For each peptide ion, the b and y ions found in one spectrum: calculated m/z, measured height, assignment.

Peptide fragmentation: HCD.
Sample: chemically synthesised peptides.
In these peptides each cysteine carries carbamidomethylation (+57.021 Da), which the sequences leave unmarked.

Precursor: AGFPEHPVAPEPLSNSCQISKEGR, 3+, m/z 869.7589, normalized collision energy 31
175.119 [44] (y1)
232.140 [28] (y2)
361.183 [17] (y3)
489.278 [14] (y4)
502.253 [18] (b10²⁺)
532.761 [21] (y9²⁺)
576.310 [73] (y5)
615.301 [17] (b12²⁺)
633.299 [25] (y11²⁺)
639.289 [79] (b6)
689.394 [36] (y6)
738.367 [95] (y13²⁺)
817.453 [18] (y7)
835.410 [29] (b8)
851.415 [60] (y15²⁺)
886.933 [34] (y16²⁺)
895.912 [14] (b17²⁺)
906.447 [88] (b9)
936.468 [13] (y17²⁺)
977.483 [42] (y8)
984.994 [65] (y18²⁺)
1053.523 [18] (y19²⁺)
1064.515 [63] (y9)
1132.542 [100] (b11)
1178.558 [45] (y10)
1265.590 [73] (y11)
1475.727 [40] (y13)
1701.823 [14] (y15)

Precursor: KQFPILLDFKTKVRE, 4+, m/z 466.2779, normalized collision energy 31
148.060 [1] (y1)
251.145 [3] (b4²⁺)
257.161 [2] (b2)
266.166 [1] (y4²⁺)
303.184 [1] (y7³⁺)
304.162 [4] (y2)
307.687 [1] (b5²⁺)
316.690 [1] (y5²⁺)
341.526 [1] (y8³⁺)
364.229 [1] (b6²⁺)
379.221 [5] (y9³⁺)
380.737 [12] (y6²⁺)
403.230 [7] (y3)
404.229 [50] (b3)
416.915 [3] (y10³⁺)
454.272 [57] (y7²⁺)
486.961 [2] (y12³⁺)
487.294 [2] (b12³⁺)
501.282 [47] (b4)
511.785 [69] (y8²⁺)
531.325 [9] (y4)
568.327 [100] (y9²⁺)
614.366 [45] (b5)
615.866 [3] (b10²⁺)
624.869 [86] (y10²⁺)
632.373 [29] (y5)
681.411 [4] (y11²⁺)
727.450 [9] (b6)
729.938 [1] (y12²⁺)
730.437 [1] (b12²⁺)
760.468 [8] (y6)
907.536 [4] (y7)
1022.563 [5] (y8)
1135.647 [1] (y9)

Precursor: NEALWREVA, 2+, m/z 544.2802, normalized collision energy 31
189.123 [3] (y2)
244.093 [75] (b2)
315.130 [49] (b3)
318.166 [1] (y3)
330.677 [1] (y5²⁺)
385.701 [1] (b6²⁺)
387.219 [1] (y6²⁺)
428.214 [4] (b4)
450.222 [4] (b7²⁺)
474.267 [20] (y4)
614.293 [1] (b5)
660.346 [76] (y5)
770.394 [3] (b6)
773.430 [63] (y6)
844.468 [100] (y7)
899.437 [14] (b7)
973.510 [4] (y8)
998.505 [1] (b8)

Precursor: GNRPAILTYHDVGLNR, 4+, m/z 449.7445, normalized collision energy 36
172.072 [2] (b2)
175.119 [19] (y1)
289.162 [8] (y2)
305.177 [2] (b6²⁺)
328.173 [32] (b3)
402.246 [7] (y3)
405.714 [87] (y7²⁺)
425.226 [7] (b4)
459.267 [46] (y4)
487.246 [17] (y8²⁺)
496.263 [100] (b5)
537.770 [16] (y9²⁺)
542.302 [2] (y14³⁺)
558.336 [75] (y5)
609.347 [50] (b6)
673.363 [94] (y6)
722.431 [2] (b7)
810.422 [38] (y7)
811.426 [13] (b15²⁺)
973.485 [13] (y8)
1074.533 [2] (y9)

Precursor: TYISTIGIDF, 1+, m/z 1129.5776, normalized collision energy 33
166.086 [2] (y1)
265.118 [100] (b2)
281.113 [26] (y2)
378.202 [69] (b3)
394.197 [3] (y3)
451.219 [3] (y4)
465.234 [14] (b4)
564.303 [11] (y5)
566.282 [9] (b5)
679.366 [3] (b6)
736.388 [9] (b7)

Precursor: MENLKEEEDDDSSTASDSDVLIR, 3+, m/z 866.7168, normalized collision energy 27
175.119 [14] (y1)
261.090 [11] (b2)
288.203 [7] (y2)
375.133 [13] (b3)
401.287 [11] (y3)
500.355 [9] (y4)
615.382 [9] (y5)
617.251 [7] (b10²⁺)
674.764 [23] (b11²⁺)
702.414 [19] (y6)
718.280 [17] (b12²⁺)
817.441 [35] (y7)
874.398 [6] (b7)
904.473 [100] (y8)
975.511 [45] (y9)
1076.558 [27] (y10)
1118.467 [6] (b9)
1163.590 [6] (y11)
1250.622 [8] (y12)
1348.521 [10] (b11)
1435.553 [9] (b12)

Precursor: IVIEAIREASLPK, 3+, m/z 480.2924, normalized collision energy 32
147.113 [8] (y1)
213.160 [19] (b2)
244.166 [39] (y2)
326.244 [1] (b3)
357.250 [2] (y3)
400.735 [1] (y7²⁺)
444.282 [1] (y4)
457.277 [1] (y8²⁺)
462.779 [1] (b8²⁺)
492.795 [9] (y9²⁺)
515.319 [1] (y5)
557.317 [17] (y10²⁺)
613.859 [100] (y11²⁺)
663.393 [33] (y12²⁺)
800.462 [1] (y7)
1082.620 [5] (b10)
1113.626 [1] (y10)

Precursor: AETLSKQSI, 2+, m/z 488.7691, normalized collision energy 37
132.102 [26] (y1)
201.087 [100] (b2)
219.134 [21] (y2)
302.135 [27] (b3)
338.205 [1] (y6²⁺)
347.193 [18] (y3)
415.219 [2] (b4)
475.287 [22] (y4)
502.251 [2] (b5)
562.320 [46] (y5)
630.346 [1] (b6)
675.404 [9] (y6)
776.451 [9] (y7)
845.436 [2] (b8)

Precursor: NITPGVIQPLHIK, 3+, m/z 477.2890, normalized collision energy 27
147.113 [8] (y1)
228.134 [34] (b2)
260.197 [8] (y2)
304.200 [11] (y5²⁺)
329.182 [15] (b3)
368.229 [4] (y6²⁺)
397.256 [9] (y3)
424.771 [4] (y7²⁺)
474.305 [1] (y8²⁺)
483.256 [4] (b5)
502.816 [6] (y9²⁺)
510.340 [3] (y4)
551.343 [98] (y10²⁺)
582.325 [21] (b6)
601.866 [100] (y11²⁺)
607.393 [93] (y5)
695.409 [4] (b7)
735.451 [15] (y6)
848.535 [28] (y7)
947.604 [3] (y8)
1004.625 [11] (y9)
1101.678 [1] (y10)

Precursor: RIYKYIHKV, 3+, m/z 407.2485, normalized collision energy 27
118.086 [14] (y1)
246.181 [23] (y2)
270.192 [14] (b2)
281.179 [3] (b4²⁺)
330.197 [21] (y5²⁺)
362.711 [21] (b5²⁺)
383.240 [36] (y3)
394.245 [3] (y6²⁺)
419.253 [6] (b6²⁺)
433.256 [51] (b3)
487.782 [53] (b7²⁺)
496.324 [25] (y4)
551.830 [35] (b8²⁺)
561.351 [100] (b4)
659.388 [28] (y5)
724.414 [9] (b5)
837.498 [6] (b6)
974.557 [5] (b7)

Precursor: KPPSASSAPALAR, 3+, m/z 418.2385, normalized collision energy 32
175.119 [13] (y1)
226.155 [5] (b2)
241.142 [1] (b5²⁺)
246.156 [6] (y2)
264.169 [55] (y5²⁺)
299.687 [1] (y6²⁺)
323.208 [1] (b3)
359.240 [23] (y3)
410.240 [1] (b4)
430.277 [43] (y4)
481.277 [3] (b5)
527.330 [100] (y5)
568.309 [3] (b6)
598.367 [4] (y6)
655.341 [12] (b7)
685.399 [2] (y7)
726.378 [8] (b8)

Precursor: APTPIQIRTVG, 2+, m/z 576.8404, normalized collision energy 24
169.097 [35] (b2)
175.108 [1] (y2)
270.145 [100] (b3)
276.155 [1] (y3)
367.198 [1] (b4)
393.745 [2] (y7²⁺)
432.257 [11] (y4)
439.266 [1] (b8²⁺)
442.272 [88] (y8²⁺)
480.282 [5] (b5)
489.790 [6] (b9²⁺)
492.795 [62] (y9²⁺)
539.324 [38] (b10²⁺)
541.322 [42] (y10²⁺)
545.341 [12] (y5)
608.340 [4] (b6)
673.399 [19] (y6)
721.424 [3] (b7)
786.483 [7] (y7)
877.525 [1] (b8)
883.536 [93] (y8)
978.573 [1] (b9)
984.584 [27] (y9)
1081.636 [1] (y10)

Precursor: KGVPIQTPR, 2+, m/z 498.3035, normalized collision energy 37
175.119 [2] (y1)
186.124 [8] (b2)
272.172 [5] (y2)
285.192 [18] (b3)
307.685 [1] (y5²⁺)
356.211 [8] (y6²⁺)
373.219 [4] (y3)
382.245 [1] (b4)
405.745 [1] (y7²⁺)
495.329 [1] (b5)
501.278 [11] (y4)
614.362 [8] (y5)
623.388 [1] (b6)
711.415 [100] (y6)
724.435 [1] (b7)
810.483 [5] (y7)
867.505 [22] (y8)